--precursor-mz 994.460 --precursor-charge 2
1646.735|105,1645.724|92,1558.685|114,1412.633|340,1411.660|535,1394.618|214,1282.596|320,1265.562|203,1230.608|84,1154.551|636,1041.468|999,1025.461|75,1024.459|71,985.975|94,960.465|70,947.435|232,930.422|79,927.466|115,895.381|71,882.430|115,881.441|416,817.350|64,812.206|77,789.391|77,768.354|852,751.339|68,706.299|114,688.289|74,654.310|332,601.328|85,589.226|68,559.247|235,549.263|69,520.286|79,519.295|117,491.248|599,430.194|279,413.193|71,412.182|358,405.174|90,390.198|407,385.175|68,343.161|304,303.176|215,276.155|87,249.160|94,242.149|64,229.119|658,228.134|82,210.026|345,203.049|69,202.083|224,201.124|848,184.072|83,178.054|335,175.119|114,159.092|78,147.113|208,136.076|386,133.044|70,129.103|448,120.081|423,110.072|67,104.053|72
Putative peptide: EVNSFEQLC[Carbamidomethyl]INYTNEK
Confidence in the match: confident
PTMs: carbamidomethylation on C9
Formula: C85H130N22O31S
Intensity explained: 70%
Bonds covered: 14 of 15
Source protein: Myosin-11 (MYH11, P35749)
Location: 467-482
Precursor neutral mass: 1986.905 Da
Residues whose order the peaks leave open: E1-V2
Assigned peaks: imm(F) at 120.081 | y1-H2O at 129.103 | imm(C(cam)) at 133.044 | imm(Y) at 136.076 | y1 at 147.113 | int NS-H2O at 184.072 | a2 at 201.124 | int NS at 202.083 | int IN at 228.134 | b2 at 229.119 | int QL at 242.149 | y2 at 276.155 | b3 at 343.161 | y3 at 390.198 | int FEQ at 405.174 | b4-H2O at 412.182 | b4 at 430.194 | y4 at 491.248 | b5-H2O at 559.247 | y5 at 654.310 | b6-H2O at 688.289 | b6 at 706.299 | y6 at 768.354 | y7 at 881.441 | b8-NH3 at 930.422 | y8 at 1041.468 | y9 at 1154.551 | y11-NH3 at 1394.618 | y11 at 1411.660

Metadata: Source organism: Homo sapiens. Conditions of this sample: strain: HUVEC; material: endothelial cell lysate immunoprecipitate; treatment: untreated; time: 0 min; method: nanoLC-MS/MS Q Exactive, label-free DDA. Method used for fragmentation: HCD.